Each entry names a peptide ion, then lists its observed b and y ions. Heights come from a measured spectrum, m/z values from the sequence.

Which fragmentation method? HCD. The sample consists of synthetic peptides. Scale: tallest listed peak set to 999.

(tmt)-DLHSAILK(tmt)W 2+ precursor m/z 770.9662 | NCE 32
205.0972	100	y(1)
345.1971	619	b(1)
430.2838	160	y(5)(2+)
458.2812	549	b(2)
562.3550	420	y(2)
595.3401	509	b(3)
668.9213	999	b(8)(2+)
675.4391	509	y(3)
682.3721	340	b(4)
753.4092	549	b(5)
788.5232	320	y(4)
859.5603	350	y(5)
866.4933	509	b(6)
946.5923	969	y(6)
979.5774	360	b(7)
1083.6512	579	y(7)
1196.7354	350	y(8)

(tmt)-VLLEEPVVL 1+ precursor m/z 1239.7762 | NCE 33
231.1703	30	y(2)
329.2386	400	b(1)
427.2915	70	y(4)
442.3227	529	b(2)
555.4067	430	b(3)
684.4493	749	b(4)
813.4919	999	b(5)
910.5447	150	b(6)
1009.6131	210	b(7)
1108.6815	140	b(8)

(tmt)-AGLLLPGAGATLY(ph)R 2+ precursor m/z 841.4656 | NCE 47
175.1190	350	y(1)
301.2073	300	b(1)
358.2288	819	b(2)
418.1486	60	y(2)
471.3128	999	b(3)
531.2327	40	y(3)
584.3969	589	b(4)
632.2803	30	y(4)
697.4810	210	b(5)
703.3174	20	y(5)
760.3389	40	y(6)
831.3760	30	y(7)
851.5552	20	b(7)
985.4503	90	y(9)

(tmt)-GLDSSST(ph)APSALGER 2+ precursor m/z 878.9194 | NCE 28
175.1190	260	y(1)
287.1917	80	b(1)
304.1616	30	y(2)
361.1830	70	y(3)
400.2757	100	b(2)
474.2671	60	y(4)
515.3027	689	b(3)
545.3042	50	y(5)
602.3347	50	b(4)
632.3362	40	y(6)
689.3668	100	b(5)
729.3890	539	y(7)
776.3987	80	b(6)
800.4261	999	y(8)
1242.5361	140	y(12)
1283.5718	40	b(11)
1396.6559	30	b(12)

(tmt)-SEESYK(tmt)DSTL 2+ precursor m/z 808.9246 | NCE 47
132.1019	20	y(1)
233.1496	40	y(2)
317.2022	829	b(1)
446.2448	979	b(2)
575.2874	999	b(3)
591.8240	20	b(6)(2+)
649.3375	150	b(7)(2+)
662.3195	769	b(4)
792.4664	130	y(5)
825.3828	210	b(5)
955.5298	40	y(6)
1042.5618	60	y(7)

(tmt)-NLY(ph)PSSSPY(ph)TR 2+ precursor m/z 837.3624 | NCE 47
175.1190	420	y(1)
276.1666	160	y(2)
344.2131	999	b(1)
457.2972	450	b(2)
616.2491	210	y(4)
700.3268	200	b(3)
703.2811	100	y(5)
790.3131	30	y(6)
797.3796	40	b(4)
974.3979	100	y(8)

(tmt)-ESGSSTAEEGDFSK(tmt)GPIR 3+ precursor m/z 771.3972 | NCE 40
175.1190	999	y(1)
359.2128	689	b(1)
385.2558	150	y(3)
442.2773	360	y(4)
446.2448	250	b(2)
503.2663	320	b(3)
517.3214	769	y(7)(2+)
590.2983	410	b(4)
603.3456	110	y(9)(2+)
667.8669	150	y(10)(2+)
677.3303	360	b(5)
778.3781	430	b(6)
849.4152	250	b(7)
978.4578	420	b(8)
1033.6356	180	y(7)
1205.6840	200	y(9)
1279.5487	260	b(11)
1334.7266	230	y(10)
1463.7692	210	y(11)

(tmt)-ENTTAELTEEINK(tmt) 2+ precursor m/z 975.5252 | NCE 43
359.2128	879	b(1)
376.2757	999	y(1)
473.2557	599	b(2)
490.3187	699	y(2)
574.3034	509	b(3)
603.4027	230	y(3)
675.3511	679	b(4)
732.4453	260	y(4)
746.3882	509	b(5)
861.4879	170	y(5)
875.4308	949	b(6)
962.5356	120	y(6)
988.5148	280	b(7)
1089.5625	190	b(8)
1218.6051	120	b(9)
1347.6477	140	b(10)

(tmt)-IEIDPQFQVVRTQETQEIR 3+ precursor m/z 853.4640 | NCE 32
175.1190	138	y(1)
288.2030	338	y(2)
343.2543	108	b(1)
472.2969	108	b(2)
545.3042	15	y(4)
585.3809	46	b(3)
646.3519	61	y(5)
700.4079	815	b(4)
777.9457	31	b(11)(2+)
925.5192	61	b(6)
929.9921	999	y(15)(2+)
957.0201	46	b(14)(2+)
987.5056	15	y(16)(2+)
1004.5007	31	y(8)
1044.0476	15	y(17)(2+)
1071.5732	15	b(16)(2+)
1072.5876	31	b(7)
1108.5690	46	y(18)(2+)
1136.0946	108	b(17)(2+)
1192.6366	31	b(18)(2+)
1200.6462	31	b(8)

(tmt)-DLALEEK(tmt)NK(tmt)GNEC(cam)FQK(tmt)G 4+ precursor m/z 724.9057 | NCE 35
345.1971	999	b(1)
433.2972	470	y(2)
458.2812	340	b(2)
529.3184	470	b(3)
561.3558	300	y(3)
577.0203	80	b(9)(3+)
596.0275	70	b(10)(3+)
629.3764	60	b(7)(2+)
634.0417	150	b(11)(3+)
642.4024	240	b(4)
666.3784	200	y(11)(3+)
677.0560	250	b(12)(3+)
686.3978	100	b(8)(2+)
708.4242	270	y(4)
709.3926	270	y(12)(3+)
730.3995	150	b(13)(3+)
752.4067	30	y(13)(3+)
763.4135	100	y(9)(2+)
771.4450	250	b(5)
779.4223	50	b(14)(3+)
790.1014	30	y(14)(3+)
813.7805	70	y(15)(3+)
820.4349	50	y(10)(2+)
822.1085	90	b(15)(3+)
851.4752	160	y(16)(3+)
868.4548	220	y(5)
893.5375	30	b(10)(2+)
900.4876	160	b(6)
950.5590	30	b(11)(2+)
997.4974	90	y(6)
1015.0803	30	b(12)(2+)
1063.5852	30	y(12)(2+)
1095.0956	30	b(13)(2+)
1111.5404	70	y(7)
1168.5618	140	y(8)
1184.6486	30	y(14)(2+)

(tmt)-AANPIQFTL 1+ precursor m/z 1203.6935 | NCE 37
233.1496	20	y(2)
301.2073	320	b(1)
372.2444	390	b(2)
486.2874	999	b(3)
583.3401	300	b(4)
696.4242	190	b(5)
824.4828	150	b(6)
971.5512	30	b(7)
1072.5989	10	b(8)

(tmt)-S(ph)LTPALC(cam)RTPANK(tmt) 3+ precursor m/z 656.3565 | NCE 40
329.7079	130	y(4)(2+)
376.2757	579	y(1)
397.1686	210	b(1)
458.2823	140	y(6)(2+)
490.3187	350	y(2)
538.2976	50	y(7)(2+)
561.3558	270	y(3)
594.8397	60	y(8)(2+)
604.8066	40	b(8)(2+)
611.3003	40	b(3)
658.4086	999	y(4)
678.8846	579	y(10)(2+)
729.4084	140	y(11)(2+)
759.4562	290	y(5)
779.3902	100	b(5)
785.9505	160	y(12)(2+)
892.4742	60	b(6)
1075.5880	30	y(7)
1356.7620	70	y(10)

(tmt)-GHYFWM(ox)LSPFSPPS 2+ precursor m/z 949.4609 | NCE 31
203.1026	250	y(2)
300.1554	999	y(3)
387.1874	100	y(4)
424.2506	40	b(2)
534.2559	150	y(5)
587.3139	50	b(3)
590.7942	60	b(7)(2+)
631.3086	60	y(6)
634.3102	120	b(8)(2+)
682.8366	20	b(9)(2+)
734.3823	90	b(4)
920.4617	60	b(5)
1067.4971	60	b(6)
1180.5811	60	b(7)
1267.6132	110	b(8)
1511.7343	20	b(10)

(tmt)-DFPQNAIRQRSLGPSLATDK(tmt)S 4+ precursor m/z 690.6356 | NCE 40
106.0499	50	y(1)
345.1971	999	b(1)
463.3078	979	y(2)
485.9388	120	b(10)(3+)
492.2656	929	b(2)
514.9495	50	b(11)(3+)
571.6513	70	b(13)(3+)
578.3347	350	y(3)
586.3247	110	b(8)(2+)
589.3184	70	b(3)
633.0129	130	b(15)(3+)
643.7075	30	y(16)(3+)
650.3540	60	b(9)(2+)
670.7076	90	b(16)(3+)
679.3824	619	y(4)
694.3867	100	b(17)(3+)
717.3769	170	b(4)
728.0692	60	b(18)(3+)
728.4045	80	b(10)(2+)
750.4195	549	y(5)
756.7589	60	y(19)(3+)
766.4115	470	b(19)(3+)
794.9464	50	y(13)(2+)
831.4199	110	b(5)
863.5035	200	y(6)
902.4570	110	b(6)
905.4997	70	b(14)(2+)
950.5356	110	y(7)
1015.5410	60	b(7)
1047.5884	60	y(8)